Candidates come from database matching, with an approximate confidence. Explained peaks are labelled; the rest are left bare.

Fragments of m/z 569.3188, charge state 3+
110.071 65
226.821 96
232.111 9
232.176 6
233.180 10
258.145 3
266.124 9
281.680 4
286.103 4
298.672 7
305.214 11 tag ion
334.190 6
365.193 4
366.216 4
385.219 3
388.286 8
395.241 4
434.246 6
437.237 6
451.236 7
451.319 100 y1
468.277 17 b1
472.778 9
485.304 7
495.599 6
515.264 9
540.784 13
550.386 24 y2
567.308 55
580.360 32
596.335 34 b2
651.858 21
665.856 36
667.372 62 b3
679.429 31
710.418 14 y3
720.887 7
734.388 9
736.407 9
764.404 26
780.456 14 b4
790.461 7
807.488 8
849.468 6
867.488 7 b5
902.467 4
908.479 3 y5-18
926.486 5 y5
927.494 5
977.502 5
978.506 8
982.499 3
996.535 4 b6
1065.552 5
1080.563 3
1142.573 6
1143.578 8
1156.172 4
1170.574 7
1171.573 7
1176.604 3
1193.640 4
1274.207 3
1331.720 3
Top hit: [TMTpro]-YQALSEC[Carbamidomethyl]VK[TMTpro] (99%)
Modified residues: a TMTpro tag on the N-terminus, carbamidomethylation on C7 and a TMTpro tag on K9; Chemical formula: C63[13C]14H126N14[15N]4O22S; Monoisotopic mass: 1704.9366 Da; Error: -1.2 ppm; Bonds covered: 8 of 8; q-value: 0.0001; Stretches of unproven order: none
Looks chimeric with: [TMTpro]-FDLRDELHHQVEK[TMTpro] (4+), giving 567.31: b2, 580.36: y2, 679.43: y3, 807.49: y4, 1080.56: b6, 1193.64: b7

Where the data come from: Protease used: trypsin. Spectrometer: Orbitrap Fusion Lumos.